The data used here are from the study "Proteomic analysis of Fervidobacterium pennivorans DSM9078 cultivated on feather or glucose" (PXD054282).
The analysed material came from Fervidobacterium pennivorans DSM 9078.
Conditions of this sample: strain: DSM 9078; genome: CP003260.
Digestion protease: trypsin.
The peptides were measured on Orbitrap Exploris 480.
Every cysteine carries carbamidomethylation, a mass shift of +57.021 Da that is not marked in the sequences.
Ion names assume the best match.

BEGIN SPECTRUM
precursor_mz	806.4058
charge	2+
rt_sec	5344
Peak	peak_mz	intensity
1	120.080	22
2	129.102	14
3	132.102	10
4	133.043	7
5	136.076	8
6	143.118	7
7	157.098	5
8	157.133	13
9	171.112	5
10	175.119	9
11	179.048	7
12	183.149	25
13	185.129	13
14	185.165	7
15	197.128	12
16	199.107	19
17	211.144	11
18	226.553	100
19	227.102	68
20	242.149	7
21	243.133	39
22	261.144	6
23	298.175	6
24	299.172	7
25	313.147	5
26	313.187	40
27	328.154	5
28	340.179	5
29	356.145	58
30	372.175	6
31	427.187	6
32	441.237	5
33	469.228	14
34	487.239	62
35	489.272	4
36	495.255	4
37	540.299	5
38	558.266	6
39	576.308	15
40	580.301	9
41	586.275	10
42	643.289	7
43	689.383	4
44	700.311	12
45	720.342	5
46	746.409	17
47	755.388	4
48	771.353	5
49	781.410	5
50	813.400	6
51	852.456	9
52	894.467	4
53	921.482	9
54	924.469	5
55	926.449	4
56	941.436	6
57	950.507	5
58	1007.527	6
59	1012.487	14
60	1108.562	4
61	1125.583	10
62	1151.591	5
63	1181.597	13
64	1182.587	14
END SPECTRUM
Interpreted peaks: y1 = 132.102; y2 = 261.144; y4 = 487.239; b2 = 185.129; b3 = 313.187; b10 = 852.456; b11 = 1012.487; y2-H2O = 243.133; y3-H2O = 372.175; y4-H2O = 469.228; a2 = 157.133; internal-QIG = 299.172; internal-PEE = 356.145; immonium C(cam) = 133.043
Candidates, best first:
1. AIQIGGPSGACLPEEL: very high, 99%
PTMs: only the fixed ones; Chemical formula: C69H114N18O24S; Intensity explained: 35%; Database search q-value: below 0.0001; Species: Fervidobacterium pennivorans; Neutral mass: 1610.797 Da